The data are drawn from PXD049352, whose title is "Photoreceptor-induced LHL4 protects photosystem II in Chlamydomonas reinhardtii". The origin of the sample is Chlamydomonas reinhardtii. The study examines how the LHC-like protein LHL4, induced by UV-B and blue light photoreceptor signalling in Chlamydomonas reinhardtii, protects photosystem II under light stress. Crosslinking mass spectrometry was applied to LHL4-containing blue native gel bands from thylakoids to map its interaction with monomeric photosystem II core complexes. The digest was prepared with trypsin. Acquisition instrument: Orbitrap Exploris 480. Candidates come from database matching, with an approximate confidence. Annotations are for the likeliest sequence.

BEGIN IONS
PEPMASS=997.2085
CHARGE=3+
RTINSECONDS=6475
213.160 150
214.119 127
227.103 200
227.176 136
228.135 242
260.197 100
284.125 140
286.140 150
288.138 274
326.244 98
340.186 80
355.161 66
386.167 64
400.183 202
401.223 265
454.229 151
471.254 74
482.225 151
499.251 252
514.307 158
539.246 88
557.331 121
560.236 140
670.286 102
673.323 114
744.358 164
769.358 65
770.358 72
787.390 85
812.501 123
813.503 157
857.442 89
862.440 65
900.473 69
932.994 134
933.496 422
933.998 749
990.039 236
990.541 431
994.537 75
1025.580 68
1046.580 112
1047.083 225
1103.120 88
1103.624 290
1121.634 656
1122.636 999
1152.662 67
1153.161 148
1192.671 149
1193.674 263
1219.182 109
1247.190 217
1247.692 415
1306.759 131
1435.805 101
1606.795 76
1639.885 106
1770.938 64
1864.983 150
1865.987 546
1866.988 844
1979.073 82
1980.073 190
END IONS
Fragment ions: 260.197 y2, 557.331 y5, 812.501 y7, 1121.634 y10, 1192.671 y11, 1864.983 y17, 932.994 y17²⁺, 286.140 b3, 400.183 b4, 499.251 b5, 1103.624 y10-H2O, 482.225 b5-NH3, 539.246 b6-NH3, 670.286 b7-NH3, 769.358 b8-NH3, 994.537 b10-H2O, 471.254 a5, 284.125 internal PEG, 288.138 internal VGM, 326.244 internal VLI, 340.186 internal LPE, 401.223 internal GMVL, 560.236 internal PEGFE, 673.323 internal PEGFEL
Assignment: GDLNVGMVLILPEGFELAPPDRVPAEIK
P(correct): 90%
Also possible: nothing close
PTMs: none
Elemental formula: C136H221N33O40S
Calculated mass: 2988.5994 Da
Precursor mass error: +1.4 ppm
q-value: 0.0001
Source protein: Cytochrome f (petA, P23577)
Position in protein: 98-125
Organism: Chlamydomonas reinhardtii
Observed mass: 2988.604 Da
Order not shown by the fragments: G1-L3, G6-L11, P12-L17, P19-D21, R22-V23, P24-E26, I27-K28